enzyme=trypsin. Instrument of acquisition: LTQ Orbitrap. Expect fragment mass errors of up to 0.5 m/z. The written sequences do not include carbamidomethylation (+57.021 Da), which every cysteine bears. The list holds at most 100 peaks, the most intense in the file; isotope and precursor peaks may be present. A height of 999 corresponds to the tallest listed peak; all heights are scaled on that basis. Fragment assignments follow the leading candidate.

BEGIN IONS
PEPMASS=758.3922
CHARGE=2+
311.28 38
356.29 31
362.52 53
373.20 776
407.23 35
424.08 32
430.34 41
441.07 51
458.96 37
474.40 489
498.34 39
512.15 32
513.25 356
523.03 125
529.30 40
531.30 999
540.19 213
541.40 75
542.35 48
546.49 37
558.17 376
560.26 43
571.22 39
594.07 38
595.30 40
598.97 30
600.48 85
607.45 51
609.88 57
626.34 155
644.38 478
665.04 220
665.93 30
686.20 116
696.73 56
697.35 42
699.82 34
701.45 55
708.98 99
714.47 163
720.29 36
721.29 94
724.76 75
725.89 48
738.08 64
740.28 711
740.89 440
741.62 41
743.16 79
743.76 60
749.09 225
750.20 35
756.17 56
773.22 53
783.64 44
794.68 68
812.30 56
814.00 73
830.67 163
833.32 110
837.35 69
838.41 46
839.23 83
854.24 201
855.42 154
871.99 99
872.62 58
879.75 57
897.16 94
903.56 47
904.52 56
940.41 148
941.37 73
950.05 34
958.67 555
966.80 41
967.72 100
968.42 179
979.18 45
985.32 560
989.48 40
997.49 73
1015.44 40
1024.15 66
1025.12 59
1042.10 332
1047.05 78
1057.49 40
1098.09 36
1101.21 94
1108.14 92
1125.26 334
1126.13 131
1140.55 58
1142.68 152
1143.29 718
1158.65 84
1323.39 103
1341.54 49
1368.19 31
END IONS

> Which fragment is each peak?
y3 (373.20); b4-H2O (441.07); y4 (474.40); y5 (531.30); b5-H2O (540.19); b5 (558.17); y6-H2O (626.34); y6 (644.38); b6 (686.20); b7 (773.22); y8 (830.67); y9 (958.67); b9-NH3 (968.42); b9 (985.32); y10 (1057.49); y11-H2O (1140.55); y11 (1158.65); b13 (1341.54)

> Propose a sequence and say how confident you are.
#1 DNQTVQSVLGTPTR	99%

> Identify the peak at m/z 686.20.
mz=686.20; ion=b6; description=the first 6 residues (DNQTVQ), charge 1+